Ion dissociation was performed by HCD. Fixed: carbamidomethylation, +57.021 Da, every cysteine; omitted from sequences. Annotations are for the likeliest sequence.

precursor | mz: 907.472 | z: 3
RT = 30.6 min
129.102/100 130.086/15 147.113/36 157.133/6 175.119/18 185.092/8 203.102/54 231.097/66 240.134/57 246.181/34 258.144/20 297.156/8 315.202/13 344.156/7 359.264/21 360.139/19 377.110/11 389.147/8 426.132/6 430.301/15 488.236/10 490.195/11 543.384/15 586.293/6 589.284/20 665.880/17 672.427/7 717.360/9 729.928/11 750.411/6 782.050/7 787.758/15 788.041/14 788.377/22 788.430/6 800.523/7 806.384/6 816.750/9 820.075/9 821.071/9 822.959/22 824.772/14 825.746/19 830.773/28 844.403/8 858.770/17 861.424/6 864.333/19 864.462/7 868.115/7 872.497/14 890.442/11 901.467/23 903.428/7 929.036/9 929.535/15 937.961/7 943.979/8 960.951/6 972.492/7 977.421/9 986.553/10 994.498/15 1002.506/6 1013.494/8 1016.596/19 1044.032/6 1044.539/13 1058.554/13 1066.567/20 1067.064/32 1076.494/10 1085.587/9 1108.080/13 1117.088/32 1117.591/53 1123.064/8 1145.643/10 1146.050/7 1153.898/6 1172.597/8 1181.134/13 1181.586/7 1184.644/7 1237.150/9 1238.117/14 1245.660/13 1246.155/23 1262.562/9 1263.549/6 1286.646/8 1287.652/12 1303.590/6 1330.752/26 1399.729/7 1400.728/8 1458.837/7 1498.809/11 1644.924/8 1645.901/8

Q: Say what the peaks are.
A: y1-18 at 129.102 | y1-17 at 130.086 | y1 at 147.113 | a2 at 203.102 | b2 at 231.097 | internal EK-18 at 240.134 | y2 at 246.181 | internal EK at 258.144 | y3 at 359.264 | b3 at 360.139 | internal TCD at 377.110 | internal CDL at 389.147 | y4 at 430.301 | b4 at 488.236 | internal TCDL at 490.195 | y5 at 543.384 | b5 at 589.284 | y12(2+) at 665.880 | y6 at 672.427 | y13(2+) at 729.928 | y21(3+) at 787.758 | b14(2+) at 788.377 | y7 at 800.523 | y15(2+) at 822.959 | y22(3+) at 830.773 | b15-17(2+) at 844.403 | b7 at 864.333 | y16(2+) at 872.497 | parent-18(3+) at 901.467 | y17(2+) at 929.036 | y17(2+) iso1 at 929.535 | b17(2+) at 960.951 | b8 at 977.421 | y18(2+) at 986.553 | y9 at 1016.596 | y19(2+) at 1066.567 | y19(2+) iso1 at 1067.064 | b9 at 1076.494 | y20-18(2+) at 1108.080 | y20(2+) at 1117.088 | y20(2+) iso1 at 1117.591 | y10 at 1145.643 | b20(2+) at 1146.050 | y21(2+) at 1181.134 | b21(2+) at 1181.586 | y22-17(2+) at 1237.150 | b22(2+) at 1238.117 | y22(2+) at 1245.660 | y22(2+) iso1 at 1246.155 | b11 at 1262.562 | b23(2+) at 1287.652 | y12 at 1330.752 | y13 at 1458.837 | y15 at 1644.924

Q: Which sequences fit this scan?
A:
1. TEEKTCDLVGEKGKESEKELALVK (prob. 99%)